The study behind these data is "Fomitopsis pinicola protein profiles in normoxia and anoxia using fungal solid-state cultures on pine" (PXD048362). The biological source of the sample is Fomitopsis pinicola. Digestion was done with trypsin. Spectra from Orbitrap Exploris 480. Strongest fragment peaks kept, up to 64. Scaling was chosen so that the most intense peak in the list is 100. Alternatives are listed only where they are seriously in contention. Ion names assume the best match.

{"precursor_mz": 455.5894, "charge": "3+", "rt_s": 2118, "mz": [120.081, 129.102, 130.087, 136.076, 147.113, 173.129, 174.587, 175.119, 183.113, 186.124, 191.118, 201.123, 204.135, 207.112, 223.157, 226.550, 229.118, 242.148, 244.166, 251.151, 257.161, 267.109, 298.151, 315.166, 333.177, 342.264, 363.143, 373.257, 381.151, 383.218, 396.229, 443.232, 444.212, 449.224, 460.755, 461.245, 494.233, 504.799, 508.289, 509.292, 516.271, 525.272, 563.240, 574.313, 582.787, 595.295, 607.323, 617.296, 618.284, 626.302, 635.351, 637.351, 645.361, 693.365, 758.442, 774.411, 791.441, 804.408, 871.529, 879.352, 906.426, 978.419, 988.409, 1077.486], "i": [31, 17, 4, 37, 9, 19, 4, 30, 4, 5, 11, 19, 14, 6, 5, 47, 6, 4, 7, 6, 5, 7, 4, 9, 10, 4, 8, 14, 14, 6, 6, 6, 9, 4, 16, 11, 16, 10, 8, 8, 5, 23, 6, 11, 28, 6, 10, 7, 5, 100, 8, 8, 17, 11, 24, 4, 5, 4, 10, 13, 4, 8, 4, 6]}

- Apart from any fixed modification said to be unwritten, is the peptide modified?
  Negative.

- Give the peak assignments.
  147.113 (y1), 204.135 (y2), 333.177 (y3), 574.313 (y5), 645.361 (y6), 758.442 (y7), 871.529 (y8), 504.799 (y9^2), 494.233 (b4), 607.323 (b5), 791.441 (b7), 396.229 (b7^2), 129.102 (y1-18), 130.087 (y1-17), 186.124 (y2-18), 315.166 (y3-18), 443.232 (y4-18), 444.212 (y4-17), 774.411 (b7-17), 508.289 (b9-17^2), 363.143 (internal NEH-18), 381.151 (internal NEH)

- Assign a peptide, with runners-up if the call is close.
  INEHIIALQEGK - 0.99

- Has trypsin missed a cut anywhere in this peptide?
  Zero missed sites.

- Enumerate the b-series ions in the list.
  b4, b5 and b7.

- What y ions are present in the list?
  y1, y2, y3, y5, y6, y7, y8 and y9.